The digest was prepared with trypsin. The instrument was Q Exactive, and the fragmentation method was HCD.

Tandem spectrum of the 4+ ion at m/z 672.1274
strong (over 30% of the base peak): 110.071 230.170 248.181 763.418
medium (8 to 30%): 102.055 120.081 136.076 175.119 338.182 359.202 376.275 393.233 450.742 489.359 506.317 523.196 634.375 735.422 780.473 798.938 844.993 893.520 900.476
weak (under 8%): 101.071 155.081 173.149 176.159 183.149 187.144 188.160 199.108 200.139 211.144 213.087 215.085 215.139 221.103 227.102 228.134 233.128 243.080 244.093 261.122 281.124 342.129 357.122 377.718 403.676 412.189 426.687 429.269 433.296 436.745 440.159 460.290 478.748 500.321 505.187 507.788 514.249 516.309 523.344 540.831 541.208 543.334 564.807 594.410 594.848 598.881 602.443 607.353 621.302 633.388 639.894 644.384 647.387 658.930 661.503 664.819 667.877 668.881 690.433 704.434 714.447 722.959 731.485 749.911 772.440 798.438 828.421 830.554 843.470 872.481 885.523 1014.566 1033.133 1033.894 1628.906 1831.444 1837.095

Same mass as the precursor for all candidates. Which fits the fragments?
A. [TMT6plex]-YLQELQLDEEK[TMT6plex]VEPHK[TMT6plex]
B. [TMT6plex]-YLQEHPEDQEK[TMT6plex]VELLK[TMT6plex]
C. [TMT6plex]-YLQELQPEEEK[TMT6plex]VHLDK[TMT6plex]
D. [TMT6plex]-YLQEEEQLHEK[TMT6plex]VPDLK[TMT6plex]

Answer: B ([TMT6plex]-YLQEHPEDQEK[TMT6plex]VELLK[TMT6plex]). Ion matches (b and y): 5 for A, 18 for B, 5 for C and 6 for D.

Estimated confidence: very likely
Marked peaks:
101.07	imm Q
102.06	imm E
110.07	imm H
136.08	imm Y
199.11	int(PE-CO)
227.10	int(PE)
230.17	whole tag
244.09	int(DQ)
342.13	int(PED)
376.28	y1
393.23	b1
450.74	b5^2
489.36	y2
506.32	b2
594.41	y6^2
602.44	y3
621.30	b8^2
634.38	b3
658.93	y7^2
667.88	precursor-NH3^4
722.96	y8^2
731.49	y4
735.42	a4
763.42	b4
780.47	y9^2
830.55	y5
844.99	y10^2
872.48	a5
893.52	y11^2
900.48	b5